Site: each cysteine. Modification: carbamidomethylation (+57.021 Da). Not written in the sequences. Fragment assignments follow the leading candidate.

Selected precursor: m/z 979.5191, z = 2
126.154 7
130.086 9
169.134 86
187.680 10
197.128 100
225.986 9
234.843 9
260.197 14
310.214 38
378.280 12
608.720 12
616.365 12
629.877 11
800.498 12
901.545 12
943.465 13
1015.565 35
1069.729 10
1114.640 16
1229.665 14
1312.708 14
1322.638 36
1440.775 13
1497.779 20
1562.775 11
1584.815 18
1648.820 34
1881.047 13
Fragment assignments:
260.197	y2 +LK
616.365	y5 +QEV
800.498	y7 +AL
901.545	y8 +T
1015.565	y9 +N
1114.640	y10 +V
1229.665	y11 +D
1648.820	y16
197.128	b2 +PV
310.214	b3 +L
943.465	b10
130.086	y1-NH3
1312.708	y12-CH4SO
1440.775	y14-CH4SO
1584.815	y16-CH4SO
169.134	a2
Top hit: PVLSGGAM[+15.9949]DVNTALQEVLK
Estimated probability: 0.99
Mods: oxidation on M8 | Theoretical neutral mass: 1957.0190 Da | Precursor error: +2.4 ppm | Share of listed intensity explained: 73% | Bonds covered: 9 of 18 | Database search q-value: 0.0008 | Observed mass: 1957.024 Da | Cleavage: one end was not made by the enzyme

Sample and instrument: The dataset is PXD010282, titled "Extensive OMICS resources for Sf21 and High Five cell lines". Species in the dataset: Spodoptera frugiperda and Trichoplusia ni. Conditions of this sample: strain: High Five; material: cells; extract: tryptic peptides, high pH reversed-phase prefractionated; method: MaxQuant Andromeda peak list, HCD FTMS. Digestion was done with trypsin. Charge deconvolution was applied to those fragments whose charge was readable.